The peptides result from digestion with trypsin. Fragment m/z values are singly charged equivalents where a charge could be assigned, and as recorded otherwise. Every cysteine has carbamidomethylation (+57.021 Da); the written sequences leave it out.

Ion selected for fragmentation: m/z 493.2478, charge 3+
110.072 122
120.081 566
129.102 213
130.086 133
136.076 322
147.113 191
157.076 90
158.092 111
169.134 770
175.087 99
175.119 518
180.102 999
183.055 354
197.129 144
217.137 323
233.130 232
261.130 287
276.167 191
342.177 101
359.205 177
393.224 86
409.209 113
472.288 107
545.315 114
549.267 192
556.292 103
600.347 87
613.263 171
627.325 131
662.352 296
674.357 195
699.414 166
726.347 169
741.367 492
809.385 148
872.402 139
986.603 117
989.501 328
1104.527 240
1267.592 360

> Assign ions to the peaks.
175.119 = y1 +R, 545.315 = y4 +VRD, 674.357 = y5 +E, 989.501 = y8 +SLD, 1104.527 = y9 +D, 1267.592 = y10 +Y, 158.092 = y1-17, 136.076 = imm Y

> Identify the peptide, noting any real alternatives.
LPYDSLDEVRDR
Conf.: confident

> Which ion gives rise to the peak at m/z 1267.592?
The ion observed at m/z 1267.592 is y10. It represents the last 10 residues (YDSLDEVRDR), charge 1+.